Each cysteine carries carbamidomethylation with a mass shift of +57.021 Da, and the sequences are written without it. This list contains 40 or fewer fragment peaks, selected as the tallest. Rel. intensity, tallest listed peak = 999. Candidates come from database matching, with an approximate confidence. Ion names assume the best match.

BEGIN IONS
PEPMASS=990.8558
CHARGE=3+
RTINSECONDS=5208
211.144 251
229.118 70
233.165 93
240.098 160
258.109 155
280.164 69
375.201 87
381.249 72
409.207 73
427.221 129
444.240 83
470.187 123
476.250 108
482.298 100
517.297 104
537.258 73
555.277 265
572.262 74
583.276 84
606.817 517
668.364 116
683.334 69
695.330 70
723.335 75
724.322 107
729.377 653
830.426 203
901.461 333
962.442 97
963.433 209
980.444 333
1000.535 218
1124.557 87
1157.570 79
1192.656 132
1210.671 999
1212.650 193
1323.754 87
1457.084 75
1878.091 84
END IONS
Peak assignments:
  517.297 y4
  729.377 y6
  830.426 y7
  901.461 y8
  1000.535 y9
  1210.671 y11
  1323.754 y12
  375.201 b3
  476.250 b4
  724.322 b6
  980.444 b8
  1192.656 y11-H2O
  962.442 b8-H2O
  963.433 b8-NH3
  233.165 a2
  211.144 internal-IP
  229.118 internal-VE
  240.098 internal-EQ-H2O
  258.109 internal-EQ
  381.249 internal-PLVA
  427.221 internal-PTVE
  470.187 internal-PDQE
  482.298 internal-PLVAT
  555.277 internal-PTVEQ
  668.364 internal-PTVEQL
Assignment: FINTM[+15.9949]TQQPTVEQLIPLVATPDQELK
Confidence: 0.90
Also possible: n/a
Molecular formula: C132H216N32O43S
Bonds covered: 11 of 25
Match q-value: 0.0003
Precursor neutral mass: 2969.546 Da

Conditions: Enzyme: trypsin. Recorded with HCD fragmentation (instrument: Q Exactive).